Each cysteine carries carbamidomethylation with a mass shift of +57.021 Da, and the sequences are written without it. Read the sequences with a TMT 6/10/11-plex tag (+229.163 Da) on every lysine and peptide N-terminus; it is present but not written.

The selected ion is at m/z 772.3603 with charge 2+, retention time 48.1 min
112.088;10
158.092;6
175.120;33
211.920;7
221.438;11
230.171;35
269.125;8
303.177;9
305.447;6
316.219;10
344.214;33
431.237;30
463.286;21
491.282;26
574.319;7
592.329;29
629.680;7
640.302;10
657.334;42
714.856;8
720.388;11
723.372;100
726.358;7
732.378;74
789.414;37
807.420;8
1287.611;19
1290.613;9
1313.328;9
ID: NFTQS(ph)PEQQR (very high, 99%)
Calculated mass: 1542.7031 Da | Intensity explained: 73% | Cleavages seen: 8 of 9 | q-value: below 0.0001 | Species: Mus musculus | Order not shown by the fragments: P6-E7
Identified fragments: imm. R-NH3 (112.09), y1-NH3 (158.09), y1 (175.12), tag ion (230.17), y2 (303.18), a1 (316.22), b1 (344.21), y3 (431.24), a2 (463.29), b2 (491.28), b3-H2O (574.32), b3 (592.33), y5-NH3 (640.30), y5 (657.33), b4 (720.39), p-H3PO4²⁺ (723.37), y6-H3PO4 (726.36), b5-H3PO4 (789.41)

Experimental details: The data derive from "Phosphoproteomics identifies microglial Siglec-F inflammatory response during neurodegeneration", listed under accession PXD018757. The sample was sourced from Mus musculus. Sample conditions: method: TMT labelled, phosphopeptide enrichment, LC-MS/MS. Digestion protease: trypsin. Peptide fragmentation: HCD.